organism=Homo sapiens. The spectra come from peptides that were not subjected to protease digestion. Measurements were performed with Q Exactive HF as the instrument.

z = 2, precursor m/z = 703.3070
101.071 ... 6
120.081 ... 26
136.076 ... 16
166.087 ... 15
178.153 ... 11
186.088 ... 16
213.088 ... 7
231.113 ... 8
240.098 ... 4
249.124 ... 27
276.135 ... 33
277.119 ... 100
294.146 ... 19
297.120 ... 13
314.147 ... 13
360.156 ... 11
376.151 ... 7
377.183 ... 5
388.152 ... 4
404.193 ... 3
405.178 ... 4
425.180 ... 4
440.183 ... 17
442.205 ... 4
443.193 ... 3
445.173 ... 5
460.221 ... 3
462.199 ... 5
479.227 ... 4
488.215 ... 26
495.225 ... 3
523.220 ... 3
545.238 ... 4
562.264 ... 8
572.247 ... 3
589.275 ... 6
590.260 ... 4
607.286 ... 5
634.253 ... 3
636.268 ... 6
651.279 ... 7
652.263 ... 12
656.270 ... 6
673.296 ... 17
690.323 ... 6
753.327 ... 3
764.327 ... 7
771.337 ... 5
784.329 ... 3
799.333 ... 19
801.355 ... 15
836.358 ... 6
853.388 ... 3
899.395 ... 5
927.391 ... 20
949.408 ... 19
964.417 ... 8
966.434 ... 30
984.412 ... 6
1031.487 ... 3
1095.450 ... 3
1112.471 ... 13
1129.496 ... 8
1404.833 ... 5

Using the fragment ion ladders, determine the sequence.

Precursor record: m/z 703.3070 | charge 2+ | neutral mass 1404.599 Da.

y series, C-terminal residue first, counted from water plus a proton (19.018):
y1 166.087: +147.069 = F
y2 294.146: +128.059 = Q
y4 479.227: +185.081 = a mass that would fit A + N, or G + Q
y5 607.286: +128.059 = Q
y? 966.434: +359.148 = unidentified residues
y? 1129.496: +163.062 = Y
Taking the last y ion from MH+ leaves 276.11 = a mass that would fit E + F

b ions in order from the N-terminus, measured from a proton (1.007):
b2 277.119: +276.112 = a mass that would fit E + F
b3 440.183: +163.064 = Y
b5 652.263: +212.080 = a mass that would fit D + P
b6 799.333: +147.070 = F
b7 927.391: +128.058 = Q
b8 984.412: +57.021 = G
b9 1112.471: +128.059 = Q
From the last b ion to the whole peptide (MH+, less water): 275.13 = a mass that would fit F + Q, or K + M(+15.99)

That gives [276.112]Y[212.080]FQGQQF; these steps do not settle the rest.

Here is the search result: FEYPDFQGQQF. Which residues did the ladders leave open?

276.112 = FE (calculated 276.111)
212.080 = PD (calculated 212.080)
Total: 1404.599 Da calculated, 1404.599 Da from the precursor.

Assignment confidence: very high, 99%
Fragment ions:
166.087 y1
294.146 y2
479.227 y4
607.286 y5
966.434 y8
1129.496 y9
277.119 b2
440.183 b3
652.263 b5
799.333 b6
927.391 b7
984.412 b8
1112.471 b9
276.135 y2-H2O
404.193 y3-H2O
405.178 y3-NH3
462.199 y4-NH3
590.260 y5-NH3
949.408 y8-NH3
634.253 b5-H2O
1095.450 b9-NH3
249.124 a2
771.337 a6
899.395 a7
186.088 internal-QG
213.088 internal-PD
314.147 internal-QGQ
360.156 internal-PDF
376.151 internal-YPD
442.205 internal-QGQQ
488.215 internal-PDFQ
523.220 internal-YPDF
545.238 internal-PDFQG
673.296 internal-PDFQGQ
101.071 Q immonium
120.081 F immonium
136.076 Y immonium